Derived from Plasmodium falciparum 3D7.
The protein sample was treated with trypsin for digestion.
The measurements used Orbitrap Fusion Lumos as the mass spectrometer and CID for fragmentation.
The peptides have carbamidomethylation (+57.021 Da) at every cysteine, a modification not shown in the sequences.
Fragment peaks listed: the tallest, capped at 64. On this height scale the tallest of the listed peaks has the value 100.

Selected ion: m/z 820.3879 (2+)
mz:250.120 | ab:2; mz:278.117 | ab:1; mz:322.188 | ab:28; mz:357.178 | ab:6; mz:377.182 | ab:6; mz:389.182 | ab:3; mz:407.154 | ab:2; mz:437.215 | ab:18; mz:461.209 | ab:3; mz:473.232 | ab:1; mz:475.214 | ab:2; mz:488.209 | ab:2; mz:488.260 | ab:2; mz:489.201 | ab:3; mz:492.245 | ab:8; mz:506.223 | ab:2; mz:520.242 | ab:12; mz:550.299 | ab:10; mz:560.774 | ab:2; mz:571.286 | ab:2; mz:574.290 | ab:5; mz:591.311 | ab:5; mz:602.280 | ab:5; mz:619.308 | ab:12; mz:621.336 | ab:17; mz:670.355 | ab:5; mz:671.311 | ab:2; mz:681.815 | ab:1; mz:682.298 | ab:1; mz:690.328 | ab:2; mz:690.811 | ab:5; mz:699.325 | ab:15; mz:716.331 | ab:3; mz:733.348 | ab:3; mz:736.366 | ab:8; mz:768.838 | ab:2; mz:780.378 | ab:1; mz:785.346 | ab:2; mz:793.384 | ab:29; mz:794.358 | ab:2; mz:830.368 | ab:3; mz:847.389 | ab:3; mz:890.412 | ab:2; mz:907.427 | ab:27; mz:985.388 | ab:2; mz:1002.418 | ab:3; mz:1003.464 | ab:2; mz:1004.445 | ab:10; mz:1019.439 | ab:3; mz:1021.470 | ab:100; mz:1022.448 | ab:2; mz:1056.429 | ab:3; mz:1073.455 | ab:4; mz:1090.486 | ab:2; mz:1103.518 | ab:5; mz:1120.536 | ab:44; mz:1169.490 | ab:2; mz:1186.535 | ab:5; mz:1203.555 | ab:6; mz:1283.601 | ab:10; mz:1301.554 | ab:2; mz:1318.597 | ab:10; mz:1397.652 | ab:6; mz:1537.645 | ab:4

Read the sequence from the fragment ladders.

Taking the precursor at m/z 820.3879 with its charge of 2+, we get a neutral mass of 1638.761 Da.

y series, C-terminal residue first, counted from water plus a proton (19.018):
y2 322.188: +303.170 = a mass that would fit F + R
y3 437.215: +115.027 = D
y4 550.299: +113.084 = L/I
y5 621.336: +71.037 = A
y6 736.366: +115.030 = D
y7 793.384: +57.018 = G
y8 907.427: +114.043 = N
y9 1021.470: +114.043 = N
y10 1120.536: +99.066 = V
y11 1283.601: +163.065 = Y
y12 1397.652: +114.051 = N
MH+ minus the last y ion: 242.12 = a mass that would fit E + L/I, or N + Q

b-ion ladder, read starting at the N-terminus, from a single proton (1.007):
b? 357.178: +356.171 = an unassigned stretch
b? 520.242: +163.064 = Y
b? 619.308: +99.066 = V
b? 733.348: +114.040 = N
b? 847.389: +114.041 = N
b? 1019.439: +172.050 = a mass that would fit D + G
b? 1090.486: +71.047 = A
b? 1203.555: +113.069 = L/I
b? 1318.597: +115.042 = D
What is left from the last b ion to MH+ less water: 303.16 = a mass that would fit F + R

These singly charged ions give only part of the sequence: (242.12 Da)NYVNNGDALD(303.170 Da). Each L may be isoleucine.

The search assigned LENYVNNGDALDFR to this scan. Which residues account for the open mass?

The gap of 242.12 is LE, calculated 242.127.
The gap of 303.170 is FR, calculated 303.170.
The peptide's calculated mass is 1638.764 Da.

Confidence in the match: 0.99
Peaks accounted for:
m/z 322.188: y2
m/z 357.178: b3
m/z 377.182: int(NYV)
m/z 407.154: int(ENY)
m/z 437.215: y3
m/z 492.245: a4
m/z 506.223: int(ENYV)
m/z 520.242: b4
m/z 550.299: y4
m/z 560.774: y10^2+
m/z 591.311: a5
m/z 602.280: b5-NH3
m/z 619.308: b5
m/z 621.336: y5
m/z 690.328: y12-H2O^2+
m/z 690.811: y12-NH3^2+
m/z 699.325: y12^2+
m/z 716.331: b6-NH3
m/z 733.348: b6
m/z 736.366: y6
m/z 793.384: y7
m/z 830.368: b7-NH3
m/z 847.389: b7
m/z 890.412: y8-NH3
m/z 907.427: y8
m/z 1002.418: b9-NH3
m/z 1003.464: y9-H2O
m/z 1004.445: y9-NH3
m/z 1019.439: b9
m/z 1021.470: y9
m/z 1073.455: b10-NH3
m/z 1090.486: b10
m/z 1103.518: y10-NH3
m/z 1120.536: y10
m/z 1186.535: b11-NH3
m/z 1203.555: b11
m/z 1283.601: y11
m/z 1301.554: b12-NH3
m/z 1318.597: b12
m/z 1397.652: y12